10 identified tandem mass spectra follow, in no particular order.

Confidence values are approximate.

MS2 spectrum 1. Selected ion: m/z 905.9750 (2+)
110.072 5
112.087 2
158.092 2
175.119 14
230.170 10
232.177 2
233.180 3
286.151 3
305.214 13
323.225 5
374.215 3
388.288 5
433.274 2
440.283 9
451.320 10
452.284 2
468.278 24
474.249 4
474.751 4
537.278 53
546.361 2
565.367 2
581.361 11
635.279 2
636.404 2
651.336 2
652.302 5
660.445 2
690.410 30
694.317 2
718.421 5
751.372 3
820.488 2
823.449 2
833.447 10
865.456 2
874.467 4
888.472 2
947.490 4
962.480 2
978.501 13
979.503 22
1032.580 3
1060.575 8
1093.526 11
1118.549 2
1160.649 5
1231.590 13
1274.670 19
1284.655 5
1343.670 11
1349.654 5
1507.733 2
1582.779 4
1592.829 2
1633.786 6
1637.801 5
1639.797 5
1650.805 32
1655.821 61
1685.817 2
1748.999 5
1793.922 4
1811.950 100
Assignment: (tmtpro)-YLHDNLVDYAQR, very high
PTMs: a TMTpro tag on the N-terminus
Calculated monoisotopic mass: 1809.9334 Da
Precursor error: +1.1 ppm
Order taken from the database: A10-Q11
What each peak is:
537.278 → y4
468.278 → b1
1274.670 → b8
175.119 → y1
978.501 → y8
305.214 → tag ion
581.361 → b2
1343.670 → y11
1093.526 → y9
833.447 → b4
440.283 → a1
1060.575 → b6
718.421 → b3
110.072 → imm(H)
652.302 → y5
947.490 → b5
751.372 → y6
1032.580 → a6
374.215 → y3
286.151 → y2-NH3
635.279 → y5-NH3
158.092 → y1-NH3
112.087 → imm(R-NH3)

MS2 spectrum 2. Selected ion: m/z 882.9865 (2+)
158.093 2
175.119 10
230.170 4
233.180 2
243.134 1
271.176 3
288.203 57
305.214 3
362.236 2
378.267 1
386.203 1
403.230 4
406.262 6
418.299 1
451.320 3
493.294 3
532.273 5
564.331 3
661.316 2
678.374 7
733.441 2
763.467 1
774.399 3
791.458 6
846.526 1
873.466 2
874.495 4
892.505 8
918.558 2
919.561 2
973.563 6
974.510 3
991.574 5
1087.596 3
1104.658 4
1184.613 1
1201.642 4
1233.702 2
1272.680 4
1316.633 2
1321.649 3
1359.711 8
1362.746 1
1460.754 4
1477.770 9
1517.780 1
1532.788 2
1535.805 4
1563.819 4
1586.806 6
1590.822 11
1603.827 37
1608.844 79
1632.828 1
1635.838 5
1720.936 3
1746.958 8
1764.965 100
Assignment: (tmtpro)-TSANLTVLEEDLR, very high
PTMs: a TMTpro tag on the N-terminus
Calculated monoisotopic mass: 1763.9590 Da
Precursor error: -0.3 ppm
Order taken from the database: none
What each peak is:
1764.965 → prec
288.203 → y2
175.119 → y1
1477.770 → b11
1359.711 → y12
892.505 → b6
678.374 → b4
791.458 → b5
406.262 → b1
973.563 → b7-H2O
532.273 → y4
991.574 → b7
403.230 → y3
1460.754 → b11-NH3
874.495 → b6-H2O
1272.680 → y11
1104.658 → b8
1201.642 → y10
974.510 → y8
493.294 → b2
564.331 → b3
1087.596 → y9
271.176 → y2-NH3
305.214 → tag ion
774.399 → y6
1233.702 → b9
158.093 → y1-NH3
873.466 → y7
661.316 → y5
386.203 → y3-NH3
763.467 → a5
378.267 → a1
1184.613 → y10-NH3
1362.746 → b10

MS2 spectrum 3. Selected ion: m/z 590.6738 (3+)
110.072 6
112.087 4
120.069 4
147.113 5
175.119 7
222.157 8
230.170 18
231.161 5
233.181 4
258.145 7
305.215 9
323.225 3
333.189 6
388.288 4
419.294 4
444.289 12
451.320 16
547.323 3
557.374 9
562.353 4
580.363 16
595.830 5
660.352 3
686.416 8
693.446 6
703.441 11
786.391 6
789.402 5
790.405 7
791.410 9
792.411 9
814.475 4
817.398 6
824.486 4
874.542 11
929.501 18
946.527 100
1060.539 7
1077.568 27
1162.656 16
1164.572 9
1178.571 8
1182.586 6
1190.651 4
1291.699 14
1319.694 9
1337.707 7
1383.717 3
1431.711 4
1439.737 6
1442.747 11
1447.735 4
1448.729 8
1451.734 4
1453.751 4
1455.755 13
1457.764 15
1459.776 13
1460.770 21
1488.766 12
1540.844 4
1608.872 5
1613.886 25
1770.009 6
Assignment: (tmtpro)-RIEQDMIEK(tmtpro), very high
PTMs: a TMTpro tag on the N-terminus and a TMTpro tag on K9
Calculated monoisotopic mass: 1769.0003 Da
Precursor error: -0.4 ppm
Order taken from the database: I2-E3, Q4-D5
What each peak is:
946.527 → b5
1077.568 → b6
929.501 → b5-NH3
580.363 → y2
451.320 → y1
1162.656 → a7
1291.699 → y8-H2O
703.441 → b3
557.374 → b2-NH3
305.215 → tag ion
1319.694 → b8
686.416 → b3-NH3
1060.539 → b6-NH3
693.446 → y3
1770.009 → prec
595.830 → b7²⁺
231.161 → b1²⁺
112.087 → imm(R-NH3)
1190.651 → b7
562.353 → y2-H2O
814.475 → b4-NH3
824.486 → y4
660.352 → b8²⁺

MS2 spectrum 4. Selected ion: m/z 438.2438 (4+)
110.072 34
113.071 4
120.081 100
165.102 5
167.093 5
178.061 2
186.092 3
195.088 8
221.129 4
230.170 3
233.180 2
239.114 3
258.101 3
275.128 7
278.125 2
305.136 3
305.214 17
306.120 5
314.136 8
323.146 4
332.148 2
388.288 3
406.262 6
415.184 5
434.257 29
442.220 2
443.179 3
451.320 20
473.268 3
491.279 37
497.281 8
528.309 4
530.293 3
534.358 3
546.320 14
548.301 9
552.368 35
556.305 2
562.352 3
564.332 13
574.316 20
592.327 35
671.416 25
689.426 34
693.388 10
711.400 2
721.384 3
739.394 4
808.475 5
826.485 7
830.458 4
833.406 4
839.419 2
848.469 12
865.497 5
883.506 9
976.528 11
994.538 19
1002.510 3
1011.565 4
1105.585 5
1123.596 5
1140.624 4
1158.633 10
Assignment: (tmtpro)-EGTFQGHHTK(tmtpro), very high
PTMs: a TMTpro tag on the N-terminus and a TMTpro tag on K10
Calculated monoisotopic mass: 1748.9455 Da
Precursor error: +0.3 ppm
Order taken from the database: none
What each peak is:
120.081 → imm(F)
491.279 → b2
592.327 → b3
552.368 → y2
689.426 → y3
110.072 → imm(H)
434.257 → b1
671.416 → y3-H2O
574.316 → b3-H2O
451.320 → y1
994.538 → y6-NH3
305.214 → tag ion
564.332 → a3
1158.633 → y7
883.506 → y5
497.281 → y6-H2O²⁺
195.088 → internal GH
826.485 → y4
275.128 → internal HH
406.262 → a1
865.497 → y5-H2O
167.093 → internal GH-CO
808.475 → y4-H2O
1011.565 → y6
323.146 → internal QGH
1140.624 → y7-H2O
739.394 → b4
239.114 → internal HT
473.268 → b2-H2O
721.384 → b4-H2O
534.358 → y2-H2O
711.400 → a4
332.148 → internal GHH

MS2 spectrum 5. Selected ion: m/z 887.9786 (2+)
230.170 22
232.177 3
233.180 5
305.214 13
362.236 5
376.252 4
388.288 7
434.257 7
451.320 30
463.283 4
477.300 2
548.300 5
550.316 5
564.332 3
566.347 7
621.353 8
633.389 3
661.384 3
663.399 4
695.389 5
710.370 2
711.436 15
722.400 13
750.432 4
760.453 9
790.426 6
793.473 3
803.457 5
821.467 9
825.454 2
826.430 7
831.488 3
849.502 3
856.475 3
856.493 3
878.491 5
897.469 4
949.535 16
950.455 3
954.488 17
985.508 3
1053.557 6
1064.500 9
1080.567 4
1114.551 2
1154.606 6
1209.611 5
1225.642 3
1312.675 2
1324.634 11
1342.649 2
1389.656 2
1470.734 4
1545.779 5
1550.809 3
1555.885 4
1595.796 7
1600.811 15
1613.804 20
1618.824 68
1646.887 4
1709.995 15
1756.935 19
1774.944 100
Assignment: (tmtpro)-GTSATVGAMEDK(tmtpro), very high
PTMs: a TMTpro tag on the N-terminus and a TMTpro tag on K12
Calculated monoisotopic mass: 1773.9428 Da
Precursor error: -0.1 ppm
Order taken from the database: none
What each peak is:
1774.944 → prec
451.320 → y1
954.488 → y6
949.535 → b8
722.400 → b5
305.214 → tag ion
1324.634 → b11
821.467 → b6
621.353 → b4
566.347 → y2
826.430 → y4
1154.606 → y8
1053.557 → y7
878.491 → b7
695.389 → y3
362.236 → b1
803.457 → b6-H2O
1209.611 → b10
550.316 → b3
1080.567 → b9
463.283 → b2
897.469 → y5
793.473 → a6
1225.642 → y9
1312.675 → y10

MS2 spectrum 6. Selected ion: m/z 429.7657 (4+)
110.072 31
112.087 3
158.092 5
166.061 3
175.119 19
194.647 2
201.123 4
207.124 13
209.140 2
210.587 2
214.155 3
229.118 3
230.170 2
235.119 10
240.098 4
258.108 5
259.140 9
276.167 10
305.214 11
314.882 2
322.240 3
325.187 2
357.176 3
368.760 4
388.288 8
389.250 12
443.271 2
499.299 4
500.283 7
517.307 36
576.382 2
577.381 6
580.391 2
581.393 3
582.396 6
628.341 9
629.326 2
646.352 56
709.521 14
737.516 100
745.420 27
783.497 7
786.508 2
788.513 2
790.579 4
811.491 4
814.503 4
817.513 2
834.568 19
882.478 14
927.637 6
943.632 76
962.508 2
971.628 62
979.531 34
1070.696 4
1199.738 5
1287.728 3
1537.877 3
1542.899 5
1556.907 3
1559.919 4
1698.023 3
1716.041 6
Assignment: (tmtpro)-K(tmtpro)PHVEQITR, very high
PTMs: a TMTpro tag on the N-terminus and a TMTpro tag on K1
Calculated monoisotopic mass: 1715.0339 Da
Precursor error: -0.1 ppm
Order taken from the database: none
What each peak is:
737.516 → b1
943.632 → a3
971.628 → b3
646.352 → y5
517.307 → y4
979.531 → y8
110.072 → imm(H)
745.420 → y6
175.119 → y1
834.568 → b2
709.521 → a1
882.478 → y7
207.124 → internal PH-CO
389.250 → y3
305.214 → tag ion
235.119 → internal PH
276.167 → y2
628.341 → y5-H2O
259.140 → y2-NH3
500.283 → y4-NH3
1716.041 → prec
158.092 → y1-NH3
1199.738 → b5
258.108 → internal EQ
201.123 → internal VE-CO
240.098 → internal EQ-H2O
1070.696 → b4
499.299 → y4-H2O
229.118 → internal VE
112.087 → imm(R-NH3)
357.176 → internal VEQ
443.271 → b6³⁺
962.508 → y8-NH3
629.326 → y5-NH3

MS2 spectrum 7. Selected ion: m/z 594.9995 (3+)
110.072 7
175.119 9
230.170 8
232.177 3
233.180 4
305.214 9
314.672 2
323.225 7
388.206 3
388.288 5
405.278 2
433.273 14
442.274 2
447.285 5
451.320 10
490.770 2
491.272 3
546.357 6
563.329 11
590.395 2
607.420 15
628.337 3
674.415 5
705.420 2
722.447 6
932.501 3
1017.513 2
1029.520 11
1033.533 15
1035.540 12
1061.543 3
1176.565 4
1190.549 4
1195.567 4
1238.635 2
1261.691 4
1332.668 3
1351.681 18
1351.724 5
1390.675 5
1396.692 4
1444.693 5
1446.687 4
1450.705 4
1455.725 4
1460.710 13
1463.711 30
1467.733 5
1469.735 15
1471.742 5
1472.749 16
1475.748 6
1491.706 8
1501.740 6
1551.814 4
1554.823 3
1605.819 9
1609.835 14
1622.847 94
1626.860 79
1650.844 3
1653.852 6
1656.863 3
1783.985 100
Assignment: (tmtpro)-QLQEEEDRK(tmtpro), high
PTMs: a TMTpro tag on the N-terminus and a TMTpro tag on K9
Calculated monoisotopic mass: 1781.9769 Da
Precursor error: -0.1 ppm
Order taken from the database: none
What each peak is:
607.420 → y2
433.273 → b1
451.320 → y1
305.214 → tag ion
546.357 → b2
722.447 → y3
674.415 → b3
1176.565 → b7
932.501 → b5
1332.668 → b8
1061.543 → b6
490.770 → y5²⁺
705.420 → y3-NH3
405.278 → a1
590.395 → y2-NH3

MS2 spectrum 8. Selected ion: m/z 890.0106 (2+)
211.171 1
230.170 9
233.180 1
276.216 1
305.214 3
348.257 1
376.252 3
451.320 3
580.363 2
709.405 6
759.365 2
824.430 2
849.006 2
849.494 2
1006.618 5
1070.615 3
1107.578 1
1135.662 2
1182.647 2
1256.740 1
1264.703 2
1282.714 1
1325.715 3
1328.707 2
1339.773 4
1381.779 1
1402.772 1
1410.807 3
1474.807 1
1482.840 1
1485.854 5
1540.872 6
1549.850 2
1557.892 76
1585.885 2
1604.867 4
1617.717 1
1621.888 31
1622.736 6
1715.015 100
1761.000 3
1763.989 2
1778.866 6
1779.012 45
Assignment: (tmtpro)-AM(ox)K(tmtpro)DEEK(tmtpro), high
PTMs: a TMTpro tag on the N-terminus, oxidation on M2, a TMTpro tag on K3 and a TMTpro tag on K7
Calculated monoisotopic mass: 1778.0066 Da
Precursor error: +0.0 ppm
Order taken from the database: none
What each peak is:
1779.012 → prec
709.405 → y3
1006.618 → b4-CH4SO
1339.773 → y6-CH4SO
451.320 → y1
376.252 → b1
305.214 → tag ion
1070.615 → b4
824.430 → y4
1264.703 → b6-CH4SO
580.363 → y2
1135.662 → b5-CH4SO
1328.707 → b6
348.257 → a1
1256.740 → y5

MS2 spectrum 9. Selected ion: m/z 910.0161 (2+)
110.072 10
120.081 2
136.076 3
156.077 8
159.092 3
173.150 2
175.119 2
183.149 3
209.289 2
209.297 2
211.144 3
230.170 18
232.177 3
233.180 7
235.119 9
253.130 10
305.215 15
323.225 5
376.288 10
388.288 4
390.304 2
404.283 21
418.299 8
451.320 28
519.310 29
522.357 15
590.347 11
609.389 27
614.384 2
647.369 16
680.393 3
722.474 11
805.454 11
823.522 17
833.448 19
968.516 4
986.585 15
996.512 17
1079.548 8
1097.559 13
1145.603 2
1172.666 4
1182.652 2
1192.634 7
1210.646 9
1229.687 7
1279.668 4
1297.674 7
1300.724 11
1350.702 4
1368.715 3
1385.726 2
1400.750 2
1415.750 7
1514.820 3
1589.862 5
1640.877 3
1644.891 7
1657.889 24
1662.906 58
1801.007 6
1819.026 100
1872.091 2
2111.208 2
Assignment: (tmtpro)-VDAGWYTLSAK(tmtpro), very high
PTMs: a TMTpro tag on the N-terminus and a TMTpro tag on K11
Calculated monoisotopic mass: 1818.0173 Da
Precursor error: +0.2 ppm
Order taken from the database: none
What each peak is:
1819.026 → prec
519.310 → b2
451.320 → y1
609.389 → y3
404.283 → b1
833.448 → b5
823.522 → y5
996.512 → b6
647.369 → b4
522.357 → y2
986.585 → y6
305.215 → tag ion
1097.559 → b7
722.474 → y4
805.454 → a5
590.347 → b3
1300.724 → y9
376.288 → a1
1210.646 → b8
1079.548 → b7-H2O
1415.750 → y10
1192.634 → b8-H2O
1297.674 → b9
1229.687 → y8
1350.702 → b10-H2O
1172.666 → y7
1279.668 → b9-H2O
968.516 → a6
136.076 → imm(Y)
1368.715 → b10
159.092 → imm(W)
1182.652 → a8

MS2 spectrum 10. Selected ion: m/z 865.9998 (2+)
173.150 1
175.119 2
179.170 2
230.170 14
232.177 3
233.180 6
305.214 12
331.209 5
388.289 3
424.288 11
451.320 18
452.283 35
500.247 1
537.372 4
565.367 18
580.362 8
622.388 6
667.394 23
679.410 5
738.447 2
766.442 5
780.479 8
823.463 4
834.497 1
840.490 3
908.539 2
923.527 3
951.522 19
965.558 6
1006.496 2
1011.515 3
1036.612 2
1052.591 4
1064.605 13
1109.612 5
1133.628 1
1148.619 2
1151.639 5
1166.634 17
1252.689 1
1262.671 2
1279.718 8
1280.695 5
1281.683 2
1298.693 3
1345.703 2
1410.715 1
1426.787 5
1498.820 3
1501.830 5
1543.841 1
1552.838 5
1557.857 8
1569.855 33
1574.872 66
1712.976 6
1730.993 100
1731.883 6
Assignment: (tmtpro)-FIGGSGQISEK(tmtpro), very high
PTMs: a TMTpro tag on the N-terminus and a TMTpro tag on K11
Calculated monoisotopic mass: 1729.9860 Da
Precursor error: -0.5 ppm
Order taken from the database: none
What each peak is:
1730.993 → prec
452.283 → b1
667.394 → y3
951.522 → b7
565.367 → b2
451.320 → y1
1166.634 → y9
1064.605 → b8
305.214 → tag ion
424.288 → a1
780.479 → y4
580.362 → y2
1279.718 → y10
965.558 → y6
622.388 → b3
1109.612 → y8
679.410 → b4
766.442 → b5
1151.639 → b9
823.463 → b6
1052.591 → y7
537.372 → a2
923.527 → a7
1036.612 → a8
1262.671 → b10-H2O
1148.619 → y9-H2O
908.539 → y5
738.447 → a5
1133.628 → b9-H2O

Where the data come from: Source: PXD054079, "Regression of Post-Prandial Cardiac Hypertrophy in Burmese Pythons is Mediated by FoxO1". This sample is of Python bivittatus origin. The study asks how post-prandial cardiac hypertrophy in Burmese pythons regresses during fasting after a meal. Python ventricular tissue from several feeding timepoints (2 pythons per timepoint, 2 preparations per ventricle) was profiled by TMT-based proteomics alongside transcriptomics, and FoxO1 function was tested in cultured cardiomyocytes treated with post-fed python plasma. Digestion was done with trypsin. The instrument was Q Exactive HF-X. Peaks come from MaxQuant's processed lists, in which most multiply charged fragments are given as 1+.